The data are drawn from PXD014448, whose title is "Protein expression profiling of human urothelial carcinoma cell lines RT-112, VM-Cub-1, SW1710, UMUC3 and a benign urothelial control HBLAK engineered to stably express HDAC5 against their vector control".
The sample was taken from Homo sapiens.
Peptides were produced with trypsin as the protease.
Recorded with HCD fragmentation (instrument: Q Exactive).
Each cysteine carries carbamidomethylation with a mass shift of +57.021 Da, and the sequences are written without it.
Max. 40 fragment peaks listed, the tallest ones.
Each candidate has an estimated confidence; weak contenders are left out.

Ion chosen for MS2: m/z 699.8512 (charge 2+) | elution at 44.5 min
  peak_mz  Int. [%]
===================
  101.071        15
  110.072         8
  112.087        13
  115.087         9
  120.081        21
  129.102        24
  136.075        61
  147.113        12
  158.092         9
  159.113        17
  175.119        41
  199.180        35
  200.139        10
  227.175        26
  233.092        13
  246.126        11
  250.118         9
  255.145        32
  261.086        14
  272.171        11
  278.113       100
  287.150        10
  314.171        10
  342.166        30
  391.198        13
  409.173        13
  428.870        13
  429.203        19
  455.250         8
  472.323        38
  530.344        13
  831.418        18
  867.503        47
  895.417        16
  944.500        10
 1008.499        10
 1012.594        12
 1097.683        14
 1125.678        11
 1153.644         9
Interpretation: YNILGTNTIM(+15.99)DK, high
Mods: oxidation on M10 | Intensity explained: 37% | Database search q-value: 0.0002
Marked peaks:
b2: 278.113
imm Y: 136.075
y1-H2O: 129.102
y8-CH4SO: 831.418
y8: 895.417
b2-NH3: 261.086
b3: 391.198
y3: 409.173
y1: 147.113
y9-CH4SO: 944.500
y9: 1008.499
a2: 250.118
Probable co-eluting peptide: ILFRPVASQLPR, charge 2, m/z 698.92; its peaks: y1 175.119, b2 227.175, y2 272.171, b4 530.344, y8 867.503, b9 1012.594, b10 1125.678